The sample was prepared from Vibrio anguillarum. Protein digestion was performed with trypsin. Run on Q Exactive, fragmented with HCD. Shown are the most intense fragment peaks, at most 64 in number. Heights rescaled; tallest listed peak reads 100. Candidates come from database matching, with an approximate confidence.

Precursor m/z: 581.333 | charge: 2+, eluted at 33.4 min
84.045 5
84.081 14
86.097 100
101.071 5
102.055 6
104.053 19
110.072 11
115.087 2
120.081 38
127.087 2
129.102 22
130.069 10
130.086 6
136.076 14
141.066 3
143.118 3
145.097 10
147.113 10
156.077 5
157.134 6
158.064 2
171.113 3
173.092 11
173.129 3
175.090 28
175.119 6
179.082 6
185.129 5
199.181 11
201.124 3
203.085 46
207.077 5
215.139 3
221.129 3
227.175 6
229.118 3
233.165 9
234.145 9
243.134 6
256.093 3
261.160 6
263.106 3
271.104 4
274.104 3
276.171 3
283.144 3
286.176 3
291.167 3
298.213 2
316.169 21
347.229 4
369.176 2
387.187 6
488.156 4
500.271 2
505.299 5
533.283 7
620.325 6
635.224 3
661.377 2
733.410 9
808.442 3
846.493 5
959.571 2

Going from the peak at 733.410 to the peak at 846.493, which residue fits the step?
A residue mass of 113.084, that of leucine or isoleucine (L/I), matches the observed gap of 113.083.

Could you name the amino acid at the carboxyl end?
K (lysine).

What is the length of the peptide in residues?
Residues: 11.

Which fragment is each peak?
- y1, 147.113
- y2, 234.145
- y3, 347.229
- y5, 505.299
- y6, 620.325
- y7, 733.410
- y8, 846.493
- y9, 959.571
- b2, 203.085
- b3, 316.169
- y1-H2O, 129.102
- y1-NH3, 130.086
- a2, 175.090
- int. AL-CO, 157.134
- int. LS-CO, 173.129
- int. AL, 185.129
- int. LL-CO, 199.181
- int. LS, 201.124
- int. LL, 227.175
- int. ID, 229.118
- int. DSA-H2O, 256.093
- int. DSA, 274.104
- int. ALL, 298.213
- int. IDSA, 387.187
- imm. K-NH3, 84.081
- imm. L/I, 86.097
- imm. M, 104.053

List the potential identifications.
  MALLIDSALSK (confidence 99%)

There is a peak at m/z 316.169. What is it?
m/z 316.169: b3, the first 3 residues (MAL), charge 1+.

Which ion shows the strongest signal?
m/z 86.097, ion imm. L/I, the immonium ion of leucine or isoleucine.

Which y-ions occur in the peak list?
y1, y2, y3, y5, y6, y7, y8 and y9.

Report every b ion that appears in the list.
b2 and b3.